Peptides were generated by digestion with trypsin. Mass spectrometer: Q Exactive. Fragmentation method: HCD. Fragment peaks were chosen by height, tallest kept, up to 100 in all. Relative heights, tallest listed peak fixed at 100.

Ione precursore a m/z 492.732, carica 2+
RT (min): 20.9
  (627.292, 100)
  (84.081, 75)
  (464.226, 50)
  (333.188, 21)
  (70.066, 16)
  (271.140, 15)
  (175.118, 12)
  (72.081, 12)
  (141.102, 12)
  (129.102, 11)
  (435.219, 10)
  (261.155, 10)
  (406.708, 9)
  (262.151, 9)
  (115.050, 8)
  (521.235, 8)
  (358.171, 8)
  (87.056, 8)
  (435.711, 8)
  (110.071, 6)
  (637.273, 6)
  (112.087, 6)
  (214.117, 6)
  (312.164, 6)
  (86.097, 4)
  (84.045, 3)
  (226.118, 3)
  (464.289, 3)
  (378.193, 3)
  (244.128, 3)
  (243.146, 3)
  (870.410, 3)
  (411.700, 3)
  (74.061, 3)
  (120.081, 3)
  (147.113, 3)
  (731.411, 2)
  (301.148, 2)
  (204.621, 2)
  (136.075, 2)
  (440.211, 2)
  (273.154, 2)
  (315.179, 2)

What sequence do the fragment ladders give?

The neutral mass of the precursor (m/z 492.732, 2+) is 983.449 Da.

Series: y; read from: C-terminus; start: water plus a proton (19.018):
y1 175.118: +156.100 = R
y2 262.151: +87.033 = S
y3 333.188: +71.037 = A
y4 464.226: +131.038 = M
y5 627.292: +163.066 = Y
Subtracting the last y ion from MH+: 357.16 = residues not identified by this step

The b ions, taken from the N-terminus, build up from a proton (1.007):
b(n) 358.171: +357.164 = residues not identified by this step
b(n) 521.235: +163.064 = Y

So far the sequence reads (357.164 Da)YMASR, with masses in place of the unread parts.

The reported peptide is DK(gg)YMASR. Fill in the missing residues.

The gap of 357.164 is DK(gg), calculated 357.165.
Its calculated mass is 983.449 Da, and the precursor gives 983.449.

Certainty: almost certain, 99%
Annotation: 627.292: y5; 464.226: y4; 333.188: y3; 175.118: y1; 435.219: y6 2+; 262.151: y2; 521.235: b3; 358.171: b2; 112.087: imm(R-NH3); 136.075: imm(Y); 315.179: y3-H2O